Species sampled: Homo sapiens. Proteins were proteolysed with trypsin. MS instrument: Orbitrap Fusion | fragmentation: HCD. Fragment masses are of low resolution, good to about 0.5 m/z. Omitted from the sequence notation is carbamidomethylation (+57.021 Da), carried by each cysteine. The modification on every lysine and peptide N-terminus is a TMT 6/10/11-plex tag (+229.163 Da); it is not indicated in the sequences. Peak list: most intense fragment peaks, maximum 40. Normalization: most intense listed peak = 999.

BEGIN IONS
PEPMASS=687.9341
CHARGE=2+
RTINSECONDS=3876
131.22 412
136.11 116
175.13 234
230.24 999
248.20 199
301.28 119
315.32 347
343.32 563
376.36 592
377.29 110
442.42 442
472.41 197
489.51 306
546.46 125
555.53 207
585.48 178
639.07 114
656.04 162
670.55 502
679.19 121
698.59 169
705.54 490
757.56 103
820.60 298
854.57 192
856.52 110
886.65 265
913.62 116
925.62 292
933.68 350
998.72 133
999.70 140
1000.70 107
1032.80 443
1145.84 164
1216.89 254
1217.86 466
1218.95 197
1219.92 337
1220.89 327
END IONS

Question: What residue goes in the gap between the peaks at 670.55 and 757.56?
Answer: Gap: 87.01 | Match: serine (S) | Residue mass: 87.03

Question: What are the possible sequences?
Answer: IVIDSEIK, probability 99%

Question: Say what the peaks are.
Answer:
* 376.36 = y1
* 489.51 = y2
* 705.54 = y4
* 820.60 = y5
* 933.68 = y6
* 1032.80 = y7
* 343.32 = b1
* 442.42 = b2
* 555.53 = b3
* 670.55 = b4
* 757.56 = b5
* 886.65 = b6
* 999.70 = b7
* 472.41 = y2-NH3
* 315.32 = a1
* 679.19 = precursor-H2O++
* 377.29 = y1 13C
* 1000.70 = b7 13C

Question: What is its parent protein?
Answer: MAX gene-associated protein (MGA, Q8IWI9), residues 2928 to 2935.

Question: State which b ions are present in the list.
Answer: b1, b2, b3, b4, b5, b6 and b7.

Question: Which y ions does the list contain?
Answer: y1, y2, y4, y5, y6 and y7.

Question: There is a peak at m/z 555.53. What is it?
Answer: The identity of the m/z 555.53 peak is b3: the first 3 residues (IVI), charge 1+.